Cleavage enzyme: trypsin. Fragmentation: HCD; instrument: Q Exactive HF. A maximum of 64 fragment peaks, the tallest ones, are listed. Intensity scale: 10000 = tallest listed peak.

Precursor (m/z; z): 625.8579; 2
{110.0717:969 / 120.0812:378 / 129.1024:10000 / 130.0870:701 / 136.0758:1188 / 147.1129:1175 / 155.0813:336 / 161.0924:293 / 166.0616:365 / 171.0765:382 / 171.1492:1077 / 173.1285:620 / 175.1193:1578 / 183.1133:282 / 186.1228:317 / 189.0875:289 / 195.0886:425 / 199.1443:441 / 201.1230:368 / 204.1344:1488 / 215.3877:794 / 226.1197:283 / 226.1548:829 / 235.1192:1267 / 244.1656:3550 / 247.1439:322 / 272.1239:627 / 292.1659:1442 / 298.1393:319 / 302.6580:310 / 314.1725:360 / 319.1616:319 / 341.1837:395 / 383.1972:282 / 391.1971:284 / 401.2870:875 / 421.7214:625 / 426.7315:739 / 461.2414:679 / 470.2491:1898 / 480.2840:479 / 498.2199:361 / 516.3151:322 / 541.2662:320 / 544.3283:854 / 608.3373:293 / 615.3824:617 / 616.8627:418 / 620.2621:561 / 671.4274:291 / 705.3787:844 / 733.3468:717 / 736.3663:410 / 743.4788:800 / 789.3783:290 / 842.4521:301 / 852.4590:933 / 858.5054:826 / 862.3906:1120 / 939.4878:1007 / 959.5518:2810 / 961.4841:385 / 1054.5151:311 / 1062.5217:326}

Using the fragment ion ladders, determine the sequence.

With m/z 625.8579 and charge 2+, the precursor has a neutral mass of 1249.701 Da.

y series from the C-terminal end, starting value H2O + H+ (19.018):
y1 175.1193: +156.1015 = R
y3 401.2870: +226.1677 = perhaps L/I + L/I
y4 516.3151: +115.0281 = D
y5 615.3824: +99.0673 = V
y6 743.4788: +128.0964 = K
y7 858.5054: +115.0266 = D
y8 959.5518: +101.0464 = T
Subtract the last y ion from the whole peptide (MH+): 291.16 = a gap that fits K + Y (order open)

Together the steps give [291.16]TDKVD[226.1677]R, with each open stretch written as its mass.

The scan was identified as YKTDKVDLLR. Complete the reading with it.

The gap of 291.16 is YK, calculated 291.158.
The gap of 226.1677 is LL, calculated 226.168.
The whole peptide comes to 1249.703 Da, against 1249.701 measured.

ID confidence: very strong, 99%
Ions assigned:
175.1193,y1
401.2870,y3
516.3151,y4
615.3824,y5
743.4788,y6
858.5054,y7
959.5518,y8
480.2840,y8++
544.3283,y9++
292.1659,b2
136.0758,immonium Y
Probably co-isolated: VVDPHTVSVDGK, charge 2, m/z 626.83; its peaks: y1 147.1129, b2 199.1443, y2 204.1344, b3 314.1725, y3 319.1616, y7 705.3787, y9 939.4878, y10 1054.5151